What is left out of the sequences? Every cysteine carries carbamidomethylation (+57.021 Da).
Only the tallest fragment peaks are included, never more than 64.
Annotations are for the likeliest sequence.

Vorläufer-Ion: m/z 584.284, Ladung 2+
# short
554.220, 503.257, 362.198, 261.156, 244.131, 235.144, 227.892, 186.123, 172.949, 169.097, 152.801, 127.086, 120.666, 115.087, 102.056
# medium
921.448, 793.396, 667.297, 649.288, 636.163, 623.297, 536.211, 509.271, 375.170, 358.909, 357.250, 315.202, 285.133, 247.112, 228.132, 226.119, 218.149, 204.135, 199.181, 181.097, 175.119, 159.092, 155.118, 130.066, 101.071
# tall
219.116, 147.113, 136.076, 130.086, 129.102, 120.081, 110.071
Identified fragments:
147.113 y1
261.156 y2
362.198 y3
509.271 y4
793.396 y6
921.448 y7
247.112 b2
375.170 b3
129.102 y1-H2O
130.086 y1-NH3
244.131 y2-NH3
219.116 a2
101.071 imm Q
110.071 imm H
120.081 imm F
ID: M(+15.99)VQFHFTNK (almost certain, 99%)
Theoretical neutral mass: 1166.5543 Da
Matched intensity: 53%
Cleavages seen: 6 of 8
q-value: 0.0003
Organism: Homo sapiens
Observed mass: 1166.553 Da
Residues the ladder does not order: M1-V2, F4-H5

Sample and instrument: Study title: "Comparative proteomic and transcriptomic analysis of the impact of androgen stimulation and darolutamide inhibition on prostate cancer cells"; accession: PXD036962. Sample source (organism): Homo sapiens. Androgen-sensitive VCaP prostate cancer cells were stimulated with the synthetic androgen R1881 and treated with the AR antagonist darolutamide, and profiled by label-free proteomics at two time points. The study compares protein responses with transcript responses to androgen stimulation and AR inhibition. Experimental condition: strain: VCaP; material: prostate cancer cell line. The protease used was trypsin. MS instrument: Q Exactive Plus | fragmentation: HCD.